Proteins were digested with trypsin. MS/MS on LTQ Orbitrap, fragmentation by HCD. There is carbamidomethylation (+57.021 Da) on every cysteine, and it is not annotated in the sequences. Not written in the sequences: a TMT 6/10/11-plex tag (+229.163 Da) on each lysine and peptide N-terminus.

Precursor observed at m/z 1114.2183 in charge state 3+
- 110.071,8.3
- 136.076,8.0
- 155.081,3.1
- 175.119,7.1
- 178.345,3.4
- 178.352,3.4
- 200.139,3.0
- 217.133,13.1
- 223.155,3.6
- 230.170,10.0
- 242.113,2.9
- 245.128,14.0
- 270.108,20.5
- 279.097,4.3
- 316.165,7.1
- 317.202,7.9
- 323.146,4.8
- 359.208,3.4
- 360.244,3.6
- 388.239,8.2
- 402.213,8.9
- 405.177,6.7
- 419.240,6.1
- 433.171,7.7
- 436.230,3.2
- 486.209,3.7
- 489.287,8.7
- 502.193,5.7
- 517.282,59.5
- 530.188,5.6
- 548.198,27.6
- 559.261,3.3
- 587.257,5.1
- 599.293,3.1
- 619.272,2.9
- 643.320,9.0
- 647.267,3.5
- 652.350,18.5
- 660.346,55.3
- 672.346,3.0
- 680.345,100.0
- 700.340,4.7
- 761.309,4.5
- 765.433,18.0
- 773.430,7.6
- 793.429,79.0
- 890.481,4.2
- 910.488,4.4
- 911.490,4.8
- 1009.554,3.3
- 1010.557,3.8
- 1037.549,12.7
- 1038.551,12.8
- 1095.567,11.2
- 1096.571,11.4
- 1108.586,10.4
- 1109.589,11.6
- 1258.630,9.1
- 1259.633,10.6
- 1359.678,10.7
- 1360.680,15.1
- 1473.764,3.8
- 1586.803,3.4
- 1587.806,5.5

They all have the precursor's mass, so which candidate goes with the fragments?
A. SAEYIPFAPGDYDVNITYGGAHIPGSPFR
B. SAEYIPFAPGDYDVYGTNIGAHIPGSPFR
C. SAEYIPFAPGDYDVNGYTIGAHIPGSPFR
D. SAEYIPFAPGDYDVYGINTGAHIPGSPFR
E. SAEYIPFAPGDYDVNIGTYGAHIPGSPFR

Which one? A, SAEYIPFAPGDYDVNITYGGAHIPGSPFR.

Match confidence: 99%
Fragment assignments:
680.345  b4
793.429  b5
517.282  b3
660.346  y6
548.198  int PGDYD
270.108  int PGD
652.350  a4
765.433  a5
1360.680  y13 M+1
245.128  y4-NH3^2
1038.551  y10
1037.549  b7
1109.589  b8 M+1
1096.571  y11 M+1
1095.567  y11
1359.678  y13
1259.633  y12 M+1
1108.586  b8
230.170  intact tag
1258.630  y12
643.320  y6-NH3
402.213  y3-NH3
489.287  a3
110.071  imm(H)
388.239  b2
136.076  imm(Y)
317.202  b1
433.171  int PGDY
773.430  y7
175.119  y1
316.165  int PFA
419.240  y3
1587.806  y15 M+1
323.146  int GGAH
911.490  y8 M+1
910.488  y8
279.097  int DY
890.481  b6
1010.557  a7 M+1
360.244  a2
647.267  int PGDYDV
1586.803  y15
1009.554  a7
155.081  int PG
242.113  int PGS